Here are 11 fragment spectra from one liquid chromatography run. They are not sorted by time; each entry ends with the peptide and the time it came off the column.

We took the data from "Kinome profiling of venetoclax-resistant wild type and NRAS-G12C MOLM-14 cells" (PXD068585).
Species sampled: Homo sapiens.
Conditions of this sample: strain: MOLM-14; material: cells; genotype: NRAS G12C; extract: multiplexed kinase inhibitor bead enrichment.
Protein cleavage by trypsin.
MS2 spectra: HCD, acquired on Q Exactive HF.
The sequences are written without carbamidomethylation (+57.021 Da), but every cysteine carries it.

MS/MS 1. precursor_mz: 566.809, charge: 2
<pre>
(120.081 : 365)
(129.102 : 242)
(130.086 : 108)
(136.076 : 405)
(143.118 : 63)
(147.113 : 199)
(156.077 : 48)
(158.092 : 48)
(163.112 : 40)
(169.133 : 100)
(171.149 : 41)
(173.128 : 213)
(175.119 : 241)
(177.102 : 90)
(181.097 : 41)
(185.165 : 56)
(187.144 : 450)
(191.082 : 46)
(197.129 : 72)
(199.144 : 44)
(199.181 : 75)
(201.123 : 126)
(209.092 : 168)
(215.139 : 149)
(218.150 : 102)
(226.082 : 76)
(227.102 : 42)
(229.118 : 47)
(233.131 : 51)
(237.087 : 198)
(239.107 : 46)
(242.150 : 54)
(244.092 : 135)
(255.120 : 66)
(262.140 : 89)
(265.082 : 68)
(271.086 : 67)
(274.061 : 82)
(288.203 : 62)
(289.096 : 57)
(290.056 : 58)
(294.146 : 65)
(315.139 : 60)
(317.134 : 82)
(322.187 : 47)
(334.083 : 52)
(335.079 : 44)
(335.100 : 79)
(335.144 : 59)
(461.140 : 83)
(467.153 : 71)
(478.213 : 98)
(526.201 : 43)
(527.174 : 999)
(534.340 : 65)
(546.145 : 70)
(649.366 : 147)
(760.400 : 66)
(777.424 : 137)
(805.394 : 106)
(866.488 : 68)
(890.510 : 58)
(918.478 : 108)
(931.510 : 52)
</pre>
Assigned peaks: 147.113 y1, 262.140 y2, 478.213 y4, 805.394 y7, 918.478 y8, 215.139 b2, 129.102 y1-18, 130.086 y1-17, 197.129 b2-18, 187.144 a2
Candidate: TLIDLVTDDK, confident
tR = 103.1 min

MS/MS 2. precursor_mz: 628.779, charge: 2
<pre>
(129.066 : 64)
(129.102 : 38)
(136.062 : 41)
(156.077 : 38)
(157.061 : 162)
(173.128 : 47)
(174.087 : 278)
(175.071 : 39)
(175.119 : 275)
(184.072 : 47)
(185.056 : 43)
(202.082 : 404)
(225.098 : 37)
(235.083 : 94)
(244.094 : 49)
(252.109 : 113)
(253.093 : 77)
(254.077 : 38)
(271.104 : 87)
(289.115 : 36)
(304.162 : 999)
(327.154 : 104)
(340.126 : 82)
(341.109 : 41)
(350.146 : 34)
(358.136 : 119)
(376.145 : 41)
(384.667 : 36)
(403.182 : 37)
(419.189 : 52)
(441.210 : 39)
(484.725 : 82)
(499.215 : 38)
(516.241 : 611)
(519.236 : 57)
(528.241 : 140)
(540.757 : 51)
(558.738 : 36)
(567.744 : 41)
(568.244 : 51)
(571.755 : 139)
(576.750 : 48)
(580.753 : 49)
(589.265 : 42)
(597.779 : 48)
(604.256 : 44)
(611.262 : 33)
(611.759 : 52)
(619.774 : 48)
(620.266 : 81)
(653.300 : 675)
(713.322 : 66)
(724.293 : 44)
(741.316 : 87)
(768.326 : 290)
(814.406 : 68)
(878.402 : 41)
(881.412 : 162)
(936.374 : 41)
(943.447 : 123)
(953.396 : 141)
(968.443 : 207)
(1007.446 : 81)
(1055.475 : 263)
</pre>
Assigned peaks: 175.119 y1, 304.162 y2, 419.189 y3, 516.241 y4, 653.300 y5, 327.154 y5^2, 768.326 y6, 384.667 y6^2, 881.412 y7, 441.210 y7^2, 968.443 y8, 484.725 y8^2, 1055.475 y9, 528.241 y9^2, 571.755 y10^2, 202.082 b2, 289.115 b3, 376.145 b4, 604.256 b6, 741.316 b7, 953.396 b9, 499.215 y4-17, 519.236 y9-18^2, 184.072 b2-18, 185.056 b2-17, 271.104 b3-18, 358.136 b4-18, 724.293 b7-17, 936.374 b9-17, 174.087 a2, 713.322 a7, 619.774 p-18^2, 620.266 p-17^2, 157.061 int SS-18, 175.071 int SS, 225.098 int DH-28, 253.093 int DH, 350.146 int DHP, 403.182 int SSLD
Candidate: NSSSLDHPDER, confident
tR = 14.9 min

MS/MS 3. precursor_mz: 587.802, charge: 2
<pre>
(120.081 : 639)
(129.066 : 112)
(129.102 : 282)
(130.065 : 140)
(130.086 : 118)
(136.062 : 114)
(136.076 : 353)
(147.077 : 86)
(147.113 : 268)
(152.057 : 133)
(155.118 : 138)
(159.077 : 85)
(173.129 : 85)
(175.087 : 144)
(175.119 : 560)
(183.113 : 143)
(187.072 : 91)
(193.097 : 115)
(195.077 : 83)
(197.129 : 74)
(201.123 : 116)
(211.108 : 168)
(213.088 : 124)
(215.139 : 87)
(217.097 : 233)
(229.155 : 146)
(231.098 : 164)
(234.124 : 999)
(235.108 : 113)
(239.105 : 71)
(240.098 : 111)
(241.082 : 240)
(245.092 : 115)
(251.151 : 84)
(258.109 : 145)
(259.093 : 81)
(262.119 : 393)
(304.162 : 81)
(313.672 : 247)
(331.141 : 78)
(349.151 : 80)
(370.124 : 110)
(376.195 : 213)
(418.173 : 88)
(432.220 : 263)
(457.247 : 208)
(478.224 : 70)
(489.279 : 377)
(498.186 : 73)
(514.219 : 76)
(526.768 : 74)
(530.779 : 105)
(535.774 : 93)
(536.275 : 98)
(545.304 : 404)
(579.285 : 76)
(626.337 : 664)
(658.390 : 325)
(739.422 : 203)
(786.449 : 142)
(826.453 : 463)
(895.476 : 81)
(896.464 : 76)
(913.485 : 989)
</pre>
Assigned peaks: 175.119 y1, 376.195 y3, 489.279 y4, 626.337 y5, 313.672 y5^2, 739.422 y6, 826.453 y7, 913.485 y8, 457.247 y8^2, 530.779 y9^2, 262.119 b2, 349.151 b3, 895.476 y8-18, 896.464 y8-17, 245.092 b2-17, 331.141 b3-18, 418.173 b4-18, 234.124 a2, 579.285 p-17^2, 173.129 int SL-28, 183.113 int SL-18, 201.123 int SL, 217.097 int FS-18, 235.108 int FS, 251.151 int LH, 120.081 imm(F)
Candidate: NFSSLHLNSR, confident
tR = 51.0 min

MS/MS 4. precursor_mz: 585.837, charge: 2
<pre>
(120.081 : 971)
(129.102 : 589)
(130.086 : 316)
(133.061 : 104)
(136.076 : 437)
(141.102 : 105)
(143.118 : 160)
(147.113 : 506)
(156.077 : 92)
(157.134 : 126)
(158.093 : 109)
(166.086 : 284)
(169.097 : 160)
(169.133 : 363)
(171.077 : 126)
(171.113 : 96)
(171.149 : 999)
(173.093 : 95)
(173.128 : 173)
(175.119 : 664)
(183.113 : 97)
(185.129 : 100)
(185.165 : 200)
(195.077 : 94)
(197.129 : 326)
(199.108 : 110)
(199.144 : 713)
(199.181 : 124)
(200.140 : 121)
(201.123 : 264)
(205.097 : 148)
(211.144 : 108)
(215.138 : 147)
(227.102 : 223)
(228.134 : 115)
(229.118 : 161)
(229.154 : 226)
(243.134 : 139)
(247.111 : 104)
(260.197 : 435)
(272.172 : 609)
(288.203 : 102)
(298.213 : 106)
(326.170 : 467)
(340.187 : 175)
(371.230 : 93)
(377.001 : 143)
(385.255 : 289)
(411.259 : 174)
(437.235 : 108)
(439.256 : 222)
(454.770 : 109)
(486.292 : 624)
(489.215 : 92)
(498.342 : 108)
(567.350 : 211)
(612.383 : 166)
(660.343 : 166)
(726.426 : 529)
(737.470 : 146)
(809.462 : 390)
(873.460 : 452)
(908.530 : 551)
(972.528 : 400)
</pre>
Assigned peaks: 175.119 y1, 272.172 y2, 385.255 y3, 498.342 y4, 612.383 y5, 726.426 y6, 873.460 y7, 437.235 y7^2, 972.528 y8, 199.144 b2, 298.213 b3, 158.093 y1-17, 809.462 y7-64, 908.530 y8-64, 171.149 a2, 489.215 int M[Oxidation]NNI
Candidate: VVVM[Oxidation]NNILPR, confident
tR = 71.1 min

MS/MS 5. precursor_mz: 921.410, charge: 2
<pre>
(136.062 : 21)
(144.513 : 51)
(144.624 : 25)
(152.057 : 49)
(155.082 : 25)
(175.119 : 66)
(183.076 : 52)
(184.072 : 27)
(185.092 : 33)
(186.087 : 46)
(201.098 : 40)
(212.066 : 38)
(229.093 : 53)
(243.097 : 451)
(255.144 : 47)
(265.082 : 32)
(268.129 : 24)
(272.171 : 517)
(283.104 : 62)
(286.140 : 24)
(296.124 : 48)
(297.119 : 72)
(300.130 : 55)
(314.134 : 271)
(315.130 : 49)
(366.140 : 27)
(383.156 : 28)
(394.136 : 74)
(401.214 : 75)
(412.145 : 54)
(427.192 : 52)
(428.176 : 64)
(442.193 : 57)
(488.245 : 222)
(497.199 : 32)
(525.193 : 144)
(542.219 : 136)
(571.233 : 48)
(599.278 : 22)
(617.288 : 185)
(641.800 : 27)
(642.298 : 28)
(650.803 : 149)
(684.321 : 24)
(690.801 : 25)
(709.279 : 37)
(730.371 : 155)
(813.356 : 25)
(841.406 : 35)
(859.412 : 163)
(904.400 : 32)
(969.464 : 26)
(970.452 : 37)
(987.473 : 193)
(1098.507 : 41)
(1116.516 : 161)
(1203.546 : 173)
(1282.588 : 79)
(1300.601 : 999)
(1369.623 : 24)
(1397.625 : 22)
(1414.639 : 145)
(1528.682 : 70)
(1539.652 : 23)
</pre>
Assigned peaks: 175.119 y1, 272.171 y2, 401.214 y3, 488.245 y4, 617.288 y5, 730.371 y6, 859.412 y7, 987.473 y8, 1116.516 y9, 1203.546 y10, 1300.601 y11, 650.803 y11^2, 1414.639 y12, 1528.682 y13, 243.097 b2, 314.134 b3, 428.176 b4, 542.219 b5, 255.144 y2-17, 599.278 y5-18, 841.406 y7-18, 969.464 y8-18, 970.452 y8-17, 1098.507 y9-18, 1282.588 y11-18, 641.800 y11-18^2, 1397.625 y12-17, 296.124 b3-18, 525.193 b5-17, 709.279 b7-17, 286.140 a3, 185.092 int PS, 186.087 int AN, 201.098 int NN-28, 229.093 int NN, 297.119 int EAN-18, 300.130 int ANN, 315.130 int EAN, 442.193 int PSEQ, 571.233 int PSEQE, 684.321 int PSEQEL, 642.298 y11-18^2 13C
Candidate: [Acetyl]-AEANNPSEQELESEPR, confident
tR = 71.4 min

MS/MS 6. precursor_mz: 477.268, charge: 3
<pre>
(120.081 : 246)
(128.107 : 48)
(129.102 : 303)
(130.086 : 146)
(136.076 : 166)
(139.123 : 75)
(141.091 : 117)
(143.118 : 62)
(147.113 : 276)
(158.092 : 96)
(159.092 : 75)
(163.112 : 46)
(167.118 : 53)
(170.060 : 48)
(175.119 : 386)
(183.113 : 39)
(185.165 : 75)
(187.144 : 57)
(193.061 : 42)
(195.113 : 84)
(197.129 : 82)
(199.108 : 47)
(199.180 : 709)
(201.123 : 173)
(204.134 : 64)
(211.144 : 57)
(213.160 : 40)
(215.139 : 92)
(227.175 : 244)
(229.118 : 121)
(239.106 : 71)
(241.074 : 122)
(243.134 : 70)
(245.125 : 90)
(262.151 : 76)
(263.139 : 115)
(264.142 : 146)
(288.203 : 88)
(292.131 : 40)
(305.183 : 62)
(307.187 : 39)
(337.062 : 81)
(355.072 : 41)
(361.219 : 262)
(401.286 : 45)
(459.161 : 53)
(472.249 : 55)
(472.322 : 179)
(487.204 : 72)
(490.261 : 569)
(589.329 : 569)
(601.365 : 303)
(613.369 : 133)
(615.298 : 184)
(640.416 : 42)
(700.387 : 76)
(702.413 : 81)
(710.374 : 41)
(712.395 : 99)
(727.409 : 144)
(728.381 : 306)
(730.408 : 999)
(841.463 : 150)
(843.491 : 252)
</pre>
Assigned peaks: 175.119 y1, 262.151 y2, 361.219 y3, 490.261 y4, 589.329 y5, 702.413 y6, 615.298 b5, 728.381 b6, 841.463 b7, 158.092 y1-17, 245.125 y2-17, 472.249 y4-18, 710.374 b6-18, 700.387 a6, 487.204 int LEED
Candidate: KLEEDLLVEVSR, confident
tR = 88.9 min

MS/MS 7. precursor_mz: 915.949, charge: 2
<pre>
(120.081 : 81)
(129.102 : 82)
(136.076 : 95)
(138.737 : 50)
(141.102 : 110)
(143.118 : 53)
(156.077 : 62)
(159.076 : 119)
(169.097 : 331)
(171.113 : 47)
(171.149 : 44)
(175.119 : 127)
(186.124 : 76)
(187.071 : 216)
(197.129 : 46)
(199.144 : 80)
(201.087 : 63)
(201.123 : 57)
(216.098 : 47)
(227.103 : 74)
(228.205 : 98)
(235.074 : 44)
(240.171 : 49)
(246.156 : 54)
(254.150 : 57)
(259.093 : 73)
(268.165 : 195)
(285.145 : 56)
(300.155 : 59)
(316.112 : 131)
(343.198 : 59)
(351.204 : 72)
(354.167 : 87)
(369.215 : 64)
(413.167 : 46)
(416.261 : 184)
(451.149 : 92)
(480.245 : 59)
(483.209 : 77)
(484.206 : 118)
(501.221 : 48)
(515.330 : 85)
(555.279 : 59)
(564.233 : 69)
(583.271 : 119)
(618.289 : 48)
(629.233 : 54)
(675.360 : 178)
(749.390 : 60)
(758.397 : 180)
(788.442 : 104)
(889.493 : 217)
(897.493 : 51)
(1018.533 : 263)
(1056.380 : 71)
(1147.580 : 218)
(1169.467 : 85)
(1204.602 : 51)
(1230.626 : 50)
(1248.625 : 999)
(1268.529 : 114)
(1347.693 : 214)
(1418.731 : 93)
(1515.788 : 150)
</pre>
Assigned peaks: 175.119 y1, 246.156 y2, 416.261 y4, 515.330 y5, 675.360 y6, 788.442 y7, 889.493 y8, 1018.533 y9, 1147.580 y10, 1248.625 y11, 1347.693 y12, 1418.731 y13, 1515.788 y14, 758.397 y14^2, 187.071 b2, 316.112 b3, 413.167 b4, 484.206 b5, 583.271 b6, 1230.626 y11-18, 749.390 y14-18^2, 159.076 a2, 555.279 a6, 141.102 int PA-28, 143.118 int AV-28, 169.097 int PA, 171.113 int AV, 201.123 int VT, 227.103 int EP, 259.093 int EE, 268.165 int PAV, 369.215 int PAVT
Candidate: GEEPAVTEETLCVGLAR, confident
tR = 99.2 min

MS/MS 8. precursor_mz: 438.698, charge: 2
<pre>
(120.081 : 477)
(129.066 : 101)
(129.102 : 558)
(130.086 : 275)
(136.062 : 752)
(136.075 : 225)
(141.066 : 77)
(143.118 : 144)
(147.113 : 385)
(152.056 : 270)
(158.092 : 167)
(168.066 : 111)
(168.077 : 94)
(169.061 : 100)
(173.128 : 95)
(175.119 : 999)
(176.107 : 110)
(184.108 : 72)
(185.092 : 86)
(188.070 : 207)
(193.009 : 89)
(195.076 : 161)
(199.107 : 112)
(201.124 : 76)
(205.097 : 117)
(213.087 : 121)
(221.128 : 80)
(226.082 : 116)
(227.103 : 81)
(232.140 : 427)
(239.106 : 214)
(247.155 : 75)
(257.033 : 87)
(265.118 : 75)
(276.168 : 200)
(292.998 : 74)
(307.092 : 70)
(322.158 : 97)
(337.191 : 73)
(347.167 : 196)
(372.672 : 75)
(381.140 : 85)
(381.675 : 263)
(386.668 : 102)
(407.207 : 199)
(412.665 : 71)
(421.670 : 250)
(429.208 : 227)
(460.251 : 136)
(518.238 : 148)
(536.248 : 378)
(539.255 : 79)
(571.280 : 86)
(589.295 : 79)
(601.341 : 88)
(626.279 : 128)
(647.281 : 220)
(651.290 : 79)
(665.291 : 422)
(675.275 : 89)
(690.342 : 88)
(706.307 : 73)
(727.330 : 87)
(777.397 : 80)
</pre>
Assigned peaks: 175.119 y1, 276.168 y2, 407.207 y3, 536.248 y4, 665.291 y5, 381.675 y6^2, 158.092 y1-17, 518.238 y4-18, 647.281 y5-18, 372.672 y6-18^2, 195.076 b2-17, 184.108 a2
Candidate: NPEEMTR, confident
Probable second peptide in the scan: QGTEIDGR/2 at m/z 438.21, with 232.140 y2, 347.167 y3, 460.251 y4, 589.295 y5, 690.342 y6
tR = 16.2 min

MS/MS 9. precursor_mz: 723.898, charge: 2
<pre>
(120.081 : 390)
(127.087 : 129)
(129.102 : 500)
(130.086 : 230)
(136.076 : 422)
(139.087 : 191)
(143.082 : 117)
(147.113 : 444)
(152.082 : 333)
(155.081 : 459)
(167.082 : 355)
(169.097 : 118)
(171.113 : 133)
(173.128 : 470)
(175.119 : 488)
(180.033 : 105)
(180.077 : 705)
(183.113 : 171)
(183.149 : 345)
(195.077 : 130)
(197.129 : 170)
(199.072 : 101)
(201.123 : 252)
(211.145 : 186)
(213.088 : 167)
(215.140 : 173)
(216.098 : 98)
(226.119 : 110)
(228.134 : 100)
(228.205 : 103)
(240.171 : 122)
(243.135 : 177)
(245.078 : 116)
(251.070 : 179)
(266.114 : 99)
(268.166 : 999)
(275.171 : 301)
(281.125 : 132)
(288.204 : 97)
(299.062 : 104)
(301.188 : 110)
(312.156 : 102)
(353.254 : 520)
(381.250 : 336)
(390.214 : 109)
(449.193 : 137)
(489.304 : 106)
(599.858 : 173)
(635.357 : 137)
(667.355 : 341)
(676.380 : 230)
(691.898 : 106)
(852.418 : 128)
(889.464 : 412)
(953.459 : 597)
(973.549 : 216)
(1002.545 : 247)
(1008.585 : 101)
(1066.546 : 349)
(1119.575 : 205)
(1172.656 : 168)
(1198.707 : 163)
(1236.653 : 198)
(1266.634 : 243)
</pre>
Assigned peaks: 147.113 y1, 275.171 y3, 489.304 y5, 852.418 y8, 953.459 y9, 1066.546 y10, 1236.653 y12, 667.355 y13^2, 211.145 b2, 268.166 b3, 381.250 b4, 129.102 y1-18, 130.086 y1-17, 201.123 y2-17, 889.464 y9-64, 1002.545 y10-64, 1172.656 y12-64, 635.357 y13-64^2, 183.149 a2, 240.171 a3, 353.254 a4, 691.898 p-64^2
Candidate: LPGLITSM[Oxidation]ETIGAK, confident
tR = 90.8 min

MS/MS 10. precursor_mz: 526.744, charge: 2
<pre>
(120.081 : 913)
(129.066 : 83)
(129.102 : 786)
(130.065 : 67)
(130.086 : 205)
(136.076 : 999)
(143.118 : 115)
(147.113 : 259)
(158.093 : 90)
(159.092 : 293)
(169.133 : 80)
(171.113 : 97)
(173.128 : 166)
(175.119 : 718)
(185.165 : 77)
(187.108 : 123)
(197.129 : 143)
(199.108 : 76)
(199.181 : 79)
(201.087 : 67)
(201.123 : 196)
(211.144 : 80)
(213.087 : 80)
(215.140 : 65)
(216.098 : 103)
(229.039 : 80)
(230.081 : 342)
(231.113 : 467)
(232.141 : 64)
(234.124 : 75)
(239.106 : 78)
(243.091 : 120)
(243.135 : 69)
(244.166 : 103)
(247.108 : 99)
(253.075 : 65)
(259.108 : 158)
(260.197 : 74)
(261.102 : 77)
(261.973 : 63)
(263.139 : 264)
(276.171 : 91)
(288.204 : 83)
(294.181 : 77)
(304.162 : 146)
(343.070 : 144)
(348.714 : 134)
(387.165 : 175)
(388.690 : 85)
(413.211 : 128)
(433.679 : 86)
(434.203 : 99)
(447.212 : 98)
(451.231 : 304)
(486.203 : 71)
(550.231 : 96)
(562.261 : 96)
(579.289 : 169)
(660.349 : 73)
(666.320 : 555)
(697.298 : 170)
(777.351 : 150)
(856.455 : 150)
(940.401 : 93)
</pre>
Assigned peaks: 175.119 y1, 304.162 y2, 451.231 y3, 579.289 y4, 666.320 y5, 259.108 b2, 387.165 b3, 158.093 y1-17, 434.203 y3-17, 562.261 y4-17, 777.351 y6-17, 388.690 y6-18^2, 231.113 a2, 120.081 imm(F)
Candidate: [Gln->pyro-Glu]-QFQSQFER, confident
tR = 83.5 min

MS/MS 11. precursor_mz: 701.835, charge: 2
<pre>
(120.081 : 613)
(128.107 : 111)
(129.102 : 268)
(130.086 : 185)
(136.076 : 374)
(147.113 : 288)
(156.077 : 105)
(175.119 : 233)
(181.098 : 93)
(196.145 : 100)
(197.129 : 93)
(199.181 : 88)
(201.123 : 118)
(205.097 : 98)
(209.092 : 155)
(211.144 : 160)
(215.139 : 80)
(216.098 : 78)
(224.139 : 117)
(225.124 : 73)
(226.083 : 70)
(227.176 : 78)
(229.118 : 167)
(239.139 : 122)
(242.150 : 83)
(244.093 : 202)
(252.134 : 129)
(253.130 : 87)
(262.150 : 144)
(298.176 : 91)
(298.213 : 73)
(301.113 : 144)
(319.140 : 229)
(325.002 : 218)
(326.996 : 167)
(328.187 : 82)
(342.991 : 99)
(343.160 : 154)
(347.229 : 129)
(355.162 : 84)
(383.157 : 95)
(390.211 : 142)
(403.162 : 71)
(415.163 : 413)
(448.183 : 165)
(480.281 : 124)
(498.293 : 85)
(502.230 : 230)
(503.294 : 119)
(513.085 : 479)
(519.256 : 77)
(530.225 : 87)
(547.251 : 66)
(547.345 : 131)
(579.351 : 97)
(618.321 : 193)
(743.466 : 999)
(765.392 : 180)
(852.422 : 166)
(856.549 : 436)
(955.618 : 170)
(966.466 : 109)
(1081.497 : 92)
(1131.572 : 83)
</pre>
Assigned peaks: 175.119 y1, 262.150 y2, 390.211 y3, 503.294 y4, 618.321 y5, 765.392 y6, 852.422 y7, 966.466 y8, 1081.497 y9, 209.092 b2, 181.098 a2, 343.160 int IDN, 120.081 imm(F)
Candidate: [Gln->pyro-Glu]-QPIDNSFDIQSR, confident
Probable second peptide in the scan: FGNEVIPVTVTVK/2 at m/z 701.90, with 147.113 y1, 205.097 b2, 319.140 b3, 347.229 y3, 448.183 b4, 547.251 b5, 547.345 y5, 743.466 y7, 856.549 y8, 955.618 y9
tR = 100.9 min